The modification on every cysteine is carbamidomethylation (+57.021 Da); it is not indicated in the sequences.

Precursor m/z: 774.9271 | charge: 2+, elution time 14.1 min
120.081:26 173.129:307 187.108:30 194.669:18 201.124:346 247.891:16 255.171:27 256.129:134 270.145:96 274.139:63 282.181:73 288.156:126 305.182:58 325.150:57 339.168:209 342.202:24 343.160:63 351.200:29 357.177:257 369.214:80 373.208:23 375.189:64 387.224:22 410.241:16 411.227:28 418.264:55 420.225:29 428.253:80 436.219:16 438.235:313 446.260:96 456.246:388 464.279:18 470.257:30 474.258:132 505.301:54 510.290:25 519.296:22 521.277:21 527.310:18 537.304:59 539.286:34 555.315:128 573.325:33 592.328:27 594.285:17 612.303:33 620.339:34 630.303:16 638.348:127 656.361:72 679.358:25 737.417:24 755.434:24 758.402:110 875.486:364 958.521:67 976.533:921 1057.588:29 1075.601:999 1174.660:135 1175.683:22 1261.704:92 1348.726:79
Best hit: SLSSVVTVPSSSLGTK 99%
Modifications: none
Calculated mass: 1547.8407 Da
Error: -0.6 ppm
Intensity explained: 77%
Bond coverage: 11 of 15
Protein: Immunoglobulin heavy constant gamma 4 (IGHG4, P01861)
Protein positions: 64-79
Neutral mass: 1547.840 Da
Ion assignments:
  173.129 a2
  187.108 int(SV)
  201.124 b2
  256.129 int(SSV-H2O)
  270.145 b3-H2O
  274.139 int(SSV)
  288.156 b3
  305.182 y3
  357.177 b4-H2O
  373.208 int(SSVV)
  375.189 b4
  387.224 int(LSSV)
  418.264 y4
  446.260 a5
  456.246 b5-H2O
  474.258 b5
  505.301 y5
  555.315 b6-H2O
  573.325 b6
  592.328 y6
  656.361 b7-H2O
  679.358 y7
  755.434 b8-H2O
  758.402 y8-H2O
  875.486 y9
  958.521 y10-H2O
  976.533 y10
  1057.588 y11-H2O
  1075.601 y11
  1174.660 y12
  1261.704 y13
  1348.726 y14

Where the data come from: Organism: Homo sapiens. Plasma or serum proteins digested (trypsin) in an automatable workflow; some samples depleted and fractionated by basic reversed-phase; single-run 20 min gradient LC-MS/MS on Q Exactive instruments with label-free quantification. Fragmented using HCD.